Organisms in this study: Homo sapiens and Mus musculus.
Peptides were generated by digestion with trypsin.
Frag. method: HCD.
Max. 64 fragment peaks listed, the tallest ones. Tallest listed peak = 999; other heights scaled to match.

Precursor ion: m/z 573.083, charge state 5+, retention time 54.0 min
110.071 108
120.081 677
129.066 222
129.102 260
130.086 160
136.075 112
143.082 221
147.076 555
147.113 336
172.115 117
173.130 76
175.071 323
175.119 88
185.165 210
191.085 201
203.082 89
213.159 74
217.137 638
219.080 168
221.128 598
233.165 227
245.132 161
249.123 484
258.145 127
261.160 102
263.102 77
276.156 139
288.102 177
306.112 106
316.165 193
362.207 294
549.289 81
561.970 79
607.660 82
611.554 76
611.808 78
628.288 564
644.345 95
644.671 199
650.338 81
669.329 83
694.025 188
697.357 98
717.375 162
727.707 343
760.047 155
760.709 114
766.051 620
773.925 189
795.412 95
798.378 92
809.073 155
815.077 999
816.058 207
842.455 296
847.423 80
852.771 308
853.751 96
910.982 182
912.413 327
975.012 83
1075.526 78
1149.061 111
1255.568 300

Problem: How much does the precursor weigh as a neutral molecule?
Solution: In daltons, 2860.379, from (m/z − 1.00728) × 5.

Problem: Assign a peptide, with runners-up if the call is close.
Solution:
1) SSMLFDTMQHHLALNRDLTTSSVEK (99%)

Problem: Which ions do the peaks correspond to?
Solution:
110.07: imm H
120.08: imm F
129.10: y1-H2O
130.09: y1-NH3
147.08: a2
147.11: y1
175.07: b2
191.09: int(SM-CO)
217.14: int(ML-CO)
219.08: int(SM)
233.17: int(LF-CO)
245.13: int(ML)
258.15: y2-H2O
261.16: int(LF)
263.10: int(FD)
276.16: y2
288.10: b3-H2O
306.11: b3
549.29: y5
561.97: y15+++
607.66: y16+++
650.34: y6
694.03: y18+++
717.38: y13++
727.71: y19+++
766.05: y20+++
773.93: y14++
798.38: b14-NH3++
815.08: y21+++
842.46: y15++
852.77: y22+++
910.98: y16++
975.01: y17++